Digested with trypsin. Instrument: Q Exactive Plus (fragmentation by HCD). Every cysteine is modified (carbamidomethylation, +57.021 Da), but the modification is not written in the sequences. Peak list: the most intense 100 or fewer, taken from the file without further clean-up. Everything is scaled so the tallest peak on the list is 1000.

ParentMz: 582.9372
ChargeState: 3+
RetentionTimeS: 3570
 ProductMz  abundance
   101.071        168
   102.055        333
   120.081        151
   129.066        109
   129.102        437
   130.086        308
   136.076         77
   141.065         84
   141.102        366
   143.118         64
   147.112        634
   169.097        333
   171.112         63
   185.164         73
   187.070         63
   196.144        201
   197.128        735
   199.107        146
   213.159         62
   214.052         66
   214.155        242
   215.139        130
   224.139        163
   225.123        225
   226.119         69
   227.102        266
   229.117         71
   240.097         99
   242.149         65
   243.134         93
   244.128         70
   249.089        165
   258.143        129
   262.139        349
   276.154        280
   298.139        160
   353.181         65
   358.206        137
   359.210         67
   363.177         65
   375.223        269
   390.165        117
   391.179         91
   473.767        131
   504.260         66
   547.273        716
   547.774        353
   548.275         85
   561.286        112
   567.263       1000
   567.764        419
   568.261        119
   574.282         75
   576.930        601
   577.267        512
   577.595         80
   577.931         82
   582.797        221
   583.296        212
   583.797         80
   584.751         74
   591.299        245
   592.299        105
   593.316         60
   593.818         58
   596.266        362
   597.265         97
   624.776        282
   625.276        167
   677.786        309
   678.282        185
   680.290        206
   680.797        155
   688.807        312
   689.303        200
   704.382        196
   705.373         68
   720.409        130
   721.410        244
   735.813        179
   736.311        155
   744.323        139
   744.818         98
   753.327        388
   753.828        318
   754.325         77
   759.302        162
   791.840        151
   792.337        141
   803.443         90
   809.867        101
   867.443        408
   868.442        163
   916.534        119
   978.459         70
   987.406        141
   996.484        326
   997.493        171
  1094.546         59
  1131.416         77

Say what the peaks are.
147.112 [y1 +K]; 262.139 [y2 +D]; 375.223 [y3 +L]; 561.286 [y5 +AD]; 567.263 [y9(2+)]; 624.776 [y10(2+) +D]; 688.807 [y11(2+) +Q]; 753.327 [y12(2+) +E]; 809.867 [y13(2+) +L]; 242.149 [b2 +QL]; 129.102 [y1-H2O]; 130.086 [y1-NH3]; 244.128 [y2-H2O]; 680.290 [y11-NH3(2+)]; 744.323 [y12-H2O(2+)]; 224.139 [b2-H2O]; 225.123 [b2-NH3]; 353.181 [b3-H2O]; 596.266 [b5-H2O]; 584.751 [b9-H2O(2+)]; 677.786 [b11-H2O(2+)]; 791.840 [b13-H2O(2+)]; 101.071 [a1]; 214.155 [a2]; 576.930 [parent-H2O(3+)]; 187.070 [internal-DA]; 215.139 [internal-LE-CO]; 229.117 [internal-DL]; 243.134 [internal-LE]; 102.055 [imm(E)]; 567.764 [y9(2+) M+1]; 568.261 [y9(2+) M+2]; 577.267 [parent-H2O(3+) M+1]; 597.265 [b5-H2O M+1]; 625.276 [y10(2+) M+1]; 678.282 [b11-H2O(2+) M+1]; 680.797 [y11-NH3(2+) M+1]; 689.303 [y11(2+) M+1]; 744.818 [y12-H2O(2+) M+1]; 753.828 [y12(2+) M+1]; 754.325 [y12(2+) M+2]; 792.337 [b13-H2O(2+) M+1]

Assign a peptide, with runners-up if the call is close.
  QLEQDWRDDADLDK [99%]

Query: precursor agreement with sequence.
The calculated m/z equals 582.9358; accordingly, the error equals +2.4 ppm.

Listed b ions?
b2.